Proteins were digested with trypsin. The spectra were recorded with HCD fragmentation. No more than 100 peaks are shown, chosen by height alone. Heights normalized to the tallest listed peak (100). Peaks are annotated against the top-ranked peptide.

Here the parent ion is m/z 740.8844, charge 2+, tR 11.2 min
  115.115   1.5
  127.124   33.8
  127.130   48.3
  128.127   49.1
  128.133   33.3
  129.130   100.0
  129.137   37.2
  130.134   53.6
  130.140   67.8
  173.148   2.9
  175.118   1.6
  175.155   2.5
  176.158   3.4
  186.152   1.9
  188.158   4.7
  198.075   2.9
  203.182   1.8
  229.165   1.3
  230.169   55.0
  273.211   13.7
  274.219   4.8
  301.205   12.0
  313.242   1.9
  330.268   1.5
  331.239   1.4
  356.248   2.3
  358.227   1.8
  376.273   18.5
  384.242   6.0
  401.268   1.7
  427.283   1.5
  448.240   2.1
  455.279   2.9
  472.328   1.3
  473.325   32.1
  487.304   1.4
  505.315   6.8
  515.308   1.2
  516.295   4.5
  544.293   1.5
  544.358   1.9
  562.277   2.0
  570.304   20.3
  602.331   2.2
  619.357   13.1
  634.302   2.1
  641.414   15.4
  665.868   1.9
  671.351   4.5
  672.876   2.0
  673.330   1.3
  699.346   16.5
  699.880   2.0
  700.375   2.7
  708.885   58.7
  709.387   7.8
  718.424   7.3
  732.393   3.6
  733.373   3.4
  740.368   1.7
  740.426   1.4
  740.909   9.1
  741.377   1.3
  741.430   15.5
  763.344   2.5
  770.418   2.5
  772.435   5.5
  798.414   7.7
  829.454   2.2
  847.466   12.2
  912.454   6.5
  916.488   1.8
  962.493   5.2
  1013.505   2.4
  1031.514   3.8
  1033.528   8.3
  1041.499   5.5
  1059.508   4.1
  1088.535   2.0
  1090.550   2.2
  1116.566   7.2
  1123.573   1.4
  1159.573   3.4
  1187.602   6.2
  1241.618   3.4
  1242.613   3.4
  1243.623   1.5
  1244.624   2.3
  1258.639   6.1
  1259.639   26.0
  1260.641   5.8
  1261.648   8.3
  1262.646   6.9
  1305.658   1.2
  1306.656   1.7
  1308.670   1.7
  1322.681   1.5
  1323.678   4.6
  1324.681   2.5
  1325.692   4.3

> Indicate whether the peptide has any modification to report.
Yes, it has a TMT 6/10/11-plex tag on the N-terminus, oxidation on M2 and a TMT 6/10/11-plex tag on K9.

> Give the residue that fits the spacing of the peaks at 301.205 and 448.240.
The gap equals 147.035 and corresponds to methionine (M) with oxidation, which has a residue mass of 147.035.

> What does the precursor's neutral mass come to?
It comes to 1479.754 Da, via (m/z − 1.00728) × 2.

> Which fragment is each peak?
reporter ion: 127.124
reporter ion: 127.130
reporter ion: 128.127
reporter ion: 128.133
reporter ion: 129.130
reporter ion: 129.137
reporter ion: 130.134
reporter ion: 130.140
cleaved tag: 230.169
a1: 273.211
b1: 301.205
y1: 376.273
b2-64: 384.242
b2: 448.240
b3-64: 455.279
y2-18: 487.304
y2: 505.315
b4-64: 570.304
y3-17: 602.331
y3: 619.357
b4: 634.302
b5-64: 699.346
prec-64^2: 708.885
prec-64^2 M+1: 709.387
y4: 718.424
b5: 763.344
b6-64: 798.414
y5-18: 829.454
y5: 847.466
b7-64: 912.454
y6: 962.493
y7: 1033.528
b8-64: 1041.499
y8-64: 1116.566

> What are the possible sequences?
[TMT6plex]-AM[Oxidation]ADEVNEK[TMT6plex] (very high)

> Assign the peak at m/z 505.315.
Ion: y2. m/z: 505.315. Corresponds to the last 2 residues (EK), charge 1+.

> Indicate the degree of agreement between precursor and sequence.
Error -6.9 ppm vs. calculated m/z 740.8895.